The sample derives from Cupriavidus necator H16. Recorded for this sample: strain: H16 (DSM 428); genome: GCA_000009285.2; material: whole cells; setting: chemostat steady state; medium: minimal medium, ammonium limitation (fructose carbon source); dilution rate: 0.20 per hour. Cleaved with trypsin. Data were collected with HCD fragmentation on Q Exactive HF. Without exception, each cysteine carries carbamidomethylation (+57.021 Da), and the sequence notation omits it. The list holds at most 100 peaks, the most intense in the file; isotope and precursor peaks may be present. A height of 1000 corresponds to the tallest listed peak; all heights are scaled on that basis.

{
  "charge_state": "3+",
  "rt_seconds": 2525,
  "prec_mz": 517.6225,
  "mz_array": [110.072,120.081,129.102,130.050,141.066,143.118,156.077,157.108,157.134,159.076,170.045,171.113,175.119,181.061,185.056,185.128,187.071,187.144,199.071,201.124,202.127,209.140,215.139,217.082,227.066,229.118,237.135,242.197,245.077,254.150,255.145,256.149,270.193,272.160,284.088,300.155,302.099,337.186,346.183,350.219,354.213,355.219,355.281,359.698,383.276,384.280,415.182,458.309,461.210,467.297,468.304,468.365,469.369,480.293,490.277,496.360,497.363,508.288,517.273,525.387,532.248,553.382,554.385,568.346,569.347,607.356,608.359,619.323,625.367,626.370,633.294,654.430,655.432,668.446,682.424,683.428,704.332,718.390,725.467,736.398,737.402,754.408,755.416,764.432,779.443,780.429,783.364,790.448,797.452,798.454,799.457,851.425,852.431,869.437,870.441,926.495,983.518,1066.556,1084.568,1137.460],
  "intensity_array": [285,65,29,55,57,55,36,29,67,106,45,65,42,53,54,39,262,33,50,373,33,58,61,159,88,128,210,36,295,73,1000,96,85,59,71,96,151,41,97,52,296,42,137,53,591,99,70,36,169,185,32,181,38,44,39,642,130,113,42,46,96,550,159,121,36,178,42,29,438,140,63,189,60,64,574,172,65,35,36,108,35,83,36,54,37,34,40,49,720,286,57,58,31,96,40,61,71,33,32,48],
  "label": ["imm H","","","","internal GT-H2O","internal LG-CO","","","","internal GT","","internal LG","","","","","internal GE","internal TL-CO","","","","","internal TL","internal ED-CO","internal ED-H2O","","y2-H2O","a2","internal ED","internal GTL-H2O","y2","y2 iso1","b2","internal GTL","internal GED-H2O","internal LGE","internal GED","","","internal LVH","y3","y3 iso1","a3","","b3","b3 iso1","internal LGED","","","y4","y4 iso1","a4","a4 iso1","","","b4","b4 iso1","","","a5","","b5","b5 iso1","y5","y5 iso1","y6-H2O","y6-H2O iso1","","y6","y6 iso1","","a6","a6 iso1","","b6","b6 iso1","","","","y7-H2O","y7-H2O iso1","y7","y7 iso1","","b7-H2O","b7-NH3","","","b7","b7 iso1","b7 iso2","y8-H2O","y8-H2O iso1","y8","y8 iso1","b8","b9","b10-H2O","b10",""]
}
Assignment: RIILGEDEGTLVHV - almost certain
PTMs: none
Monoisotopic mass: 1549.8464 Da
Mass error: -0.5 ppm
Share of listed intensity explained: 81%
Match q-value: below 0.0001
Protein match: Uridylate kinase (pyrH, Q0KA18)
Protein's organism: Cupriavidus necator
Precursor neutral mass: 1549.846 Da